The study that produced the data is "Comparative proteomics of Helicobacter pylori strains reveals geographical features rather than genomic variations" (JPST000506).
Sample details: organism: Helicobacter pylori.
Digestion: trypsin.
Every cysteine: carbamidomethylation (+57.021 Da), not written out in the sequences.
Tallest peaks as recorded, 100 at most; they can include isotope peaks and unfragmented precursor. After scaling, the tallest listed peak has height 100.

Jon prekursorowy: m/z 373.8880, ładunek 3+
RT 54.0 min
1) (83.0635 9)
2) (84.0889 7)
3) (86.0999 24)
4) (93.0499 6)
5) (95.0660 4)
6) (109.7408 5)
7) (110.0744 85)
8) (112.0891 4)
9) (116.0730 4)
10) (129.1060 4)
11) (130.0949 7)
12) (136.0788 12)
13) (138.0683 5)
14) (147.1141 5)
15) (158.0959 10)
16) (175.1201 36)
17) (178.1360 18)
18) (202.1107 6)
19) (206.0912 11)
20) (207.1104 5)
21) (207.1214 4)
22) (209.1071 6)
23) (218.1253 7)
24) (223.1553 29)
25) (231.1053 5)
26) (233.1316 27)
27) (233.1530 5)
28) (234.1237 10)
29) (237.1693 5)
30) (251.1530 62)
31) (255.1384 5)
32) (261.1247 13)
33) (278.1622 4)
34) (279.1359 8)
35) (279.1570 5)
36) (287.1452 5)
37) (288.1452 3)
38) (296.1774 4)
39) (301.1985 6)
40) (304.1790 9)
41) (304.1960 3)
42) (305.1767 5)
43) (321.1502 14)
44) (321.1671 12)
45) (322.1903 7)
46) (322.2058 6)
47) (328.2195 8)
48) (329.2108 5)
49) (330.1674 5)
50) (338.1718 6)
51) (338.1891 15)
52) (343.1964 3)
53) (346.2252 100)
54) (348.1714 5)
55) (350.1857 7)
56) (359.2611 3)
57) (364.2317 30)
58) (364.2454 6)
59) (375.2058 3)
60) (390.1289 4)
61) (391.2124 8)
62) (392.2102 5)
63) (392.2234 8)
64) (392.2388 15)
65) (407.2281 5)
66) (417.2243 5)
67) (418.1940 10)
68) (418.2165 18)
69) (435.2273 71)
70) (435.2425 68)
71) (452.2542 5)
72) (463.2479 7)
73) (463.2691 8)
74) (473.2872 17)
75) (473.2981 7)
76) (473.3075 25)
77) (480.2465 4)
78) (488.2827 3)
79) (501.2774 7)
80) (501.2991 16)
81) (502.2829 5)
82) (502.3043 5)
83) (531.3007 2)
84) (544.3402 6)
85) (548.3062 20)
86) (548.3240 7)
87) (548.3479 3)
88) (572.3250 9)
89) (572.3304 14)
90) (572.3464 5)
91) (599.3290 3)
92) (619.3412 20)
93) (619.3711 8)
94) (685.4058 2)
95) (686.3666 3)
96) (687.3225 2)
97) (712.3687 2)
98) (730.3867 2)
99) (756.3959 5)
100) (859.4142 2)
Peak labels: immonium L/I at 86.0999, immonium H at 110.0744, immonium R-NH3 at 112.0891, immonium Y at 136.0788, y1-NH3 at 158.0959, y1 at 175.1201, y3++ at 218.1253, a2 at 223.1553, b2 at 251.1530, y2-NH3 at 321.1502, LHA internal at 322.1903, y2 at 338.1891, b3-H2O at 346.2252, b3 at 364.2317, y3-H2O at 417.2243, y3-NH3 at 418.2165, y3 at 435.2425, b4 at 501.2991, b4 isotope at 502.3043, y4-NH3 at 531.3007, a5 at 544.3402, y4 at 548.3240, b5 at 572.3304, y5 at 619.3711, b6 at 685.4058
Peptide call: HILHALPYR
Reliability: almost certain, 99%
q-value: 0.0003 | Source protein: Cell division protein FtsA (ftsA, O25629) | Order not fixed by the main ion series: H1-I2